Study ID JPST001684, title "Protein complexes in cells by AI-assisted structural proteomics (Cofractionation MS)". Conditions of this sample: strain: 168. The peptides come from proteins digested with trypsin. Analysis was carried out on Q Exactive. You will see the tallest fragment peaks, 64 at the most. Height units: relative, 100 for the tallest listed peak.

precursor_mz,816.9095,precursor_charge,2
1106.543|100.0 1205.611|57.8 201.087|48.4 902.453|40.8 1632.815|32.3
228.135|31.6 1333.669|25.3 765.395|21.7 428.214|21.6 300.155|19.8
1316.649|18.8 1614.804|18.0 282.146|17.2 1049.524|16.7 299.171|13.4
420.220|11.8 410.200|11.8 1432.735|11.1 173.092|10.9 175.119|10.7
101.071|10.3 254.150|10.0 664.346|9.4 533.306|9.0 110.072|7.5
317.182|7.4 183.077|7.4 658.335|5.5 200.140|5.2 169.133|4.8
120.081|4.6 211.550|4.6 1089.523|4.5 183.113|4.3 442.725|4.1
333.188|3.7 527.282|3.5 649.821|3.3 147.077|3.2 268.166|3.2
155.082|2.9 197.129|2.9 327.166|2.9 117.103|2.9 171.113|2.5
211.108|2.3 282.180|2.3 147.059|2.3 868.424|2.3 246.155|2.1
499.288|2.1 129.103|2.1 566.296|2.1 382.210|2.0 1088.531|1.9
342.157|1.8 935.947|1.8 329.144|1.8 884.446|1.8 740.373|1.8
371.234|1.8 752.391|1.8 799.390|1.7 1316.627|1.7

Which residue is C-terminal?
R (arginine).

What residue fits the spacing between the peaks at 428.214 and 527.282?
A residue mass of 99.068, that of valine (V), matches the observed gap of 99.068.

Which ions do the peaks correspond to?
y1 +R 175.12, y2 +A 246.16, y3 +S 333.19, y4 +S 420.22, y5 +L 533.31, y6 +M 664.35, y7 +T 765.40, y8 +H 902.45, y9 +F 1049.52, y10 +G 1106.54, y11 +V 1205.61, y12 +Q 1333.67, y13 +V 1432.74, y14++ +A 752.39, b2 +EA 201.09, b3 +V 300.16, b4 +Q 428.21, b5 +V 527.28, b8 +GFH 868.42, y8-H2O 884.45, y8-H2O++ 442.73, y10-H2O 1088.53, y10-NH3 1089.52, y12-NH3 1316.65, y12-H2O++ 658.34, b2-H2O 183.08, b3-H2O 282.15, b4-H2O 410.20, b6-H2O 566.30, a2 173.09, a5 499.29, p 1632.82, internal-AV 171.11, internal-VQ-CO 200.14, internal-VQ 228.14, internal-AVQ 299.17, internal-GFH 342.16, imm. Q 101.07, imm. H 110.07, imm. F 120.08

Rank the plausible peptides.
- EAVQVGFHTMLSSAR	0.99

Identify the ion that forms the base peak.
m/z 1106.543 is identified as y10, representing the last 10 residues (GFHTMLSSAR), charge 1+.

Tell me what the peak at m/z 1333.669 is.
It is y12 at m/z 1333.669: the last 12 residues (QVGFHTMLSSAR), charge 1+.